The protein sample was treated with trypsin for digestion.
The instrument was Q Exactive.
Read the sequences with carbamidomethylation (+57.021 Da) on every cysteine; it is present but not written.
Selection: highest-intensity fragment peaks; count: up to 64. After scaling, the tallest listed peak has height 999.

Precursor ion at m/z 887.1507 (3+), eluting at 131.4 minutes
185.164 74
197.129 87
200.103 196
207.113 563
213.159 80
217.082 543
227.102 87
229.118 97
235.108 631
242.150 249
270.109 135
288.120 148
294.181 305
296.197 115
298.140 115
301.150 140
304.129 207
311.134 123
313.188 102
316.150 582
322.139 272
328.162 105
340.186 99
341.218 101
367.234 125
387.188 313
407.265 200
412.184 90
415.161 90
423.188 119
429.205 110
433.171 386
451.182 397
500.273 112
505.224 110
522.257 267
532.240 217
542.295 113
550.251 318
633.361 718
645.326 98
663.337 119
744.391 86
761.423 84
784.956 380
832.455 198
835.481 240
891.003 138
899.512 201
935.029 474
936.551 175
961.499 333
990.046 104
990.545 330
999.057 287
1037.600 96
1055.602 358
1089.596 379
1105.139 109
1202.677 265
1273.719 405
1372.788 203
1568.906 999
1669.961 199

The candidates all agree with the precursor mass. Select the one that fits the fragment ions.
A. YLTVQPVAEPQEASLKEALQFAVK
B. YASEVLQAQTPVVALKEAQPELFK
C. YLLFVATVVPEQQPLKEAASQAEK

Choice B, YASEVLQAQTPVVALKEAQPELFK. The b and y ion matches total 0 for A, 24 for B and 1 for C.

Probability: 0.99
Peak identities: internal-VL-CO 185.164, internal-PV 197.129, internal-QA 200.103, a2+ 207.113, internal-VL 213.159, internal-SE 217.082, internal-PE 227.102, internal-EV 229.118, b2+ 235.108, internal-LQ 242.150, internal-ASE-H2O 270.109, internal-ASE 288.120, y2+ 294.181, internal-PVV 296.197, internal-SEV-H2O 298.140, internal-AQT 301.150, b3-H2O+ 304.129, internal-LQA 313.188, internal-SEV 316.150, b3+ 322.139, internal-QAQ 328.162, internal-PEL 340.186, internal-VLQ 341.218, internal-PVVA 367.234, internal-ASEV 387.188, y3+ 407.265, a4+ 423.188, b4-H2O+ 433.171, b4+ 451.182, a5+ 522.257, b5-H2O+ 532.240, b5+ 550.251, y5+ 633.361, b6-H2O+ 645.326, b6+ 663.337, y6-NH3+ 744.391, y6+ 761.423, y14++ 784.956, y7+ 832.455, y15++ 835.481, y16-NH3++ 891.003, y16++ 899.512, y17++ 935.029, y8+ 961.499, y18-H2O++ 990.046, y18-NH3++ 990.545, y18++ 999.057, y19++ 1055.602, y9+ 1089.596, y20++ 1105.139, y10+ 1202.677, y11+ 1273.719, y12+ 1372.788, y14+ 1568.906, y15+ 1669.961